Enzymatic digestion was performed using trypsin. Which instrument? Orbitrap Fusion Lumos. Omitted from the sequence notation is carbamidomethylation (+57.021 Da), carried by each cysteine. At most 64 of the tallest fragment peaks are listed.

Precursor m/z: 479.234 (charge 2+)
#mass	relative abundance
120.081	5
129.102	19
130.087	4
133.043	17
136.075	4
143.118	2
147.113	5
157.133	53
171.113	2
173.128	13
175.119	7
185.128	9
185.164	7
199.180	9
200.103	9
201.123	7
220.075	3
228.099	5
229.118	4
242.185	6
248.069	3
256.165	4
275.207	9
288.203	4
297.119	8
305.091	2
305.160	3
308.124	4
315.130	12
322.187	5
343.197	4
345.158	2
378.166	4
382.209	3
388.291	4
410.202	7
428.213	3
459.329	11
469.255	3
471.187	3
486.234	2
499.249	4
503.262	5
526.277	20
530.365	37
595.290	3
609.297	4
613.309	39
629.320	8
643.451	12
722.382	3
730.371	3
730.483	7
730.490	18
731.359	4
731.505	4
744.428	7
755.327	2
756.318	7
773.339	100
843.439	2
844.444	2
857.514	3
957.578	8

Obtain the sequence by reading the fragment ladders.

The neutral mass of the precursor (m/z 479.234, 2+) is 956.453 Da.

In the y series, reading runs from the C-terminus and begins at water plus a proton (19.018):
y1 175.119: +156.101 = R
y2 322.187: +147.068 = F
y3 469.255: +147.068 = F
y4 526.277: +57.022 = G
y5 613.309: +87.032 = S
y6 773.339: +160.030 = C(+57.02)
Gap between the last y ion and the whole peptide (MH+): 184.12 = a mass that would fit A + L/I

b ladder as read from the N-terminus, with a proton (1.007) as the base:
b2 185.128: +184.121 = a mass that would fit A + L/I
b3 345.158: +160.030 = C(+57.02)

Reading, N- to C-terminus: [184.121]CSGFFR (unresolved stretches are given as masses).

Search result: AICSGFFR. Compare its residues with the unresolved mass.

The gap of 184.121 is AI, calculated 184.121.
The peptide's calculated mass is 956.454 Da.

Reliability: near certain
Matched peaks:
120.08 → imm F
133.04 → imm C(cam)
157.13 → a2
175.12 → y1
185.13 → b2
220.08 → internal CS-CO
248.07 → internal CS
305.09 → internal CSG
305.16 → y2-NH3
322.19 → y2
345.16 → b3
378.17 → y6-H2O++
469.26 → y3
526.28 → y4
613.31 → y5
755.33 → y6-H2O
756.32 → y6-NH3
773.34 → y6